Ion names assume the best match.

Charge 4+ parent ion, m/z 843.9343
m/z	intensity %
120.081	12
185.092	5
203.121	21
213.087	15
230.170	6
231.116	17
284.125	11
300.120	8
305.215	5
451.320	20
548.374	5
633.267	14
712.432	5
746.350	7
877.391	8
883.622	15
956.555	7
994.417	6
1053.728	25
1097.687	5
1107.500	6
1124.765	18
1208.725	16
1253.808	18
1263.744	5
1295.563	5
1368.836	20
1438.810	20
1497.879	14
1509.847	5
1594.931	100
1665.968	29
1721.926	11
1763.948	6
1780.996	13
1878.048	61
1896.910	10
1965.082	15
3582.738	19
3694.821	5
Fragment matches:
ion	m/z
y1	451.320
y2	883.622
y4	1053.728
y5	1124.765
y6	1253.808
y7	1368.836
y8	1497.879
y9	1594.931
y10	1665.968
y11	1780.996
y12	1878.048
y13	1965.082
b2	231.116
b8	994.417
b9	1107.500
b11	1295.563
a2	203.121
int. PS	185.092
int. PD	213.087
int. PDA	284.125
int. SPD	300.120
int. PSWFD	633.267
int. PSWFDL	746.350
Imm-F	120.081
cleaved tag	305.215
ID: MVMPSWFDLMGLSPDAPEDEAGIK(+304.21)K(+304.21)
Confidence in the match: secure
Modifications: a TMTpro tag on K24 and a TMTpro tag on K25
Formula: C139[13C]14H240N30[15N]4O44S3
Error: -0.6 ppm
Backbone bonds with an ion: 16 of 24
Source protein: Acyl-protein thioesterase 2 (Lypla2, Q9QYL8)
Residues: 70-94
Species: Rattus norvegicus

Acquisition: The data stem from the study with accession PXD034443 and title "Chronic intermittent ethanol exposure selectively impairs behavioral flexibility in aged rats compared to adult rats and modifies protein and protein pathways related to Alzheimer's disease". This sample is of Rattus norvegicus origin. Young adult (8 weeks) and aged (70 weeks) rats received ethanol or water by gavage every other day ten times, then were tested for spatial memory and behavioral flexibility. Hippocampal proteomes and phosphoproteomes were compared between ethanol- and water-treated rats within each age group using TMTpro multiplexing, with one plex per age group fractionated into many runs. Experimental condition: material: hippocampus; time: young adult (8 weeks old at start); tmt mix: ethanol gavage and water gavage rats; fraction: 8. enzyme=trypsin. Acquisition was done on Q Exactive HF.